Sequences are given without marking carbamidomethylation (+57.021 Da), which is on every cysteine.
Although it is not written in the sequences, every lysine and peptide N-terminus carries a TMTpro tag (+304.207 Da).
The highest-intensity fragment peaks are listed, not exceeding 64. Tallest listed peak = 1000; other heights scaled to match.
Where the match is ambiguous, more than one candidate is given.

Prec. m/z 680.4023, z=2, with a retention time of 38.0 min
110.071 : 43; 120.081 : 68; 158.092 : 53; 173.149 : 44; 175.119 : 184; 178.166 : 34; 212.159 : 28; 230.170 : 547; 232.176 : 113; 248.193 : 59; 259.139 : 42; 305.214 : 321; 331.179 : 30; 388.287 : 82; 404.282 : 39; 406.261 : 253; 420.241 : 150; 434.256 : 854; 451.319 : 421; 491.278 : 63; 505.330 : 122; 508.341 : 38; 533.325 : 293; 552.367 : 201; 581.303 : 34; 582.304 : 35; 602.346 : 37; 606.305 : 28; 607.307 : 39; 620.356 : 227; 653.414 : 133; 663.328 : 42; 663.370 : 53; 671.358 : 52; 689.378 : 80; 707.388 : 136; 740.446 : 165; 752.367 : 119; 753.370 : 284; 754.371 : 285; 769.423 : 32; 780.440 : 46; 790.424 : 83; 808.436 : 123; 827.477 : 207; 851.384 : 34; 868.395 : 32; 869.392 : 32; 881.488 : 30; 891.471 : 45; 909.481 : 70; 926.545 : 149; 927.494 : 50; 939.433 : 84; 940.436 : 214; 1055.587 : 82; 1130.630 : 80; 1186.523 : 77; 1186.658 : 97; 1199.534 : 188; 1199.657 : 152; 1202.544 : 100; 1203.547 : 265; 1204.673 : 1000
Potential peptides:
1. EVSSTTK (prob. 0.99)
Elemental formula: C46[13C]14H104N10[15N]4O20 | Precursor mass error: -0.1 ppm | Intensity explained: 44% | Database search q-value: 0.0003 | From protein: Receptor-interacting serine/threonine-protein kinase 1 (Ripk1, Q60855) | Taxon: Mus musculus | Precursor neutral mass: 1358.790 Da
Explained peaks: 451.319 is y1, 552.367 is y2, 653.414 is y3, 740.446 is y4, 827.477 is y5, 926.545 is y6, 434.256 is b1, 533.325 is b2, 620.356 is b3, 707.388 is b4, 808.436 is b5, 909.481 is b6, 602.346 is b3-18, 689.378 is b4-18, 790.424 is b5-18, 891.471 is b6-18, 406.261 is a1, 505.330 is a2, 780.440 is a5, 881.488 is a6, 305.214 is cleaved tag

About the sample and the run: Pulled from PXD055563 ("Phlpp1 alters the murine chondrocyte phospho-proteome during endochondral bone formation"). The biological source of the sample is Mus musculus. Conditions of this sample: material: chondrocytes; extract: total protein (unenriched); fraction: 01. Proteins were subjected to digestion with trypsin. These spectra were measured on Orbitrap Fusion Lumos.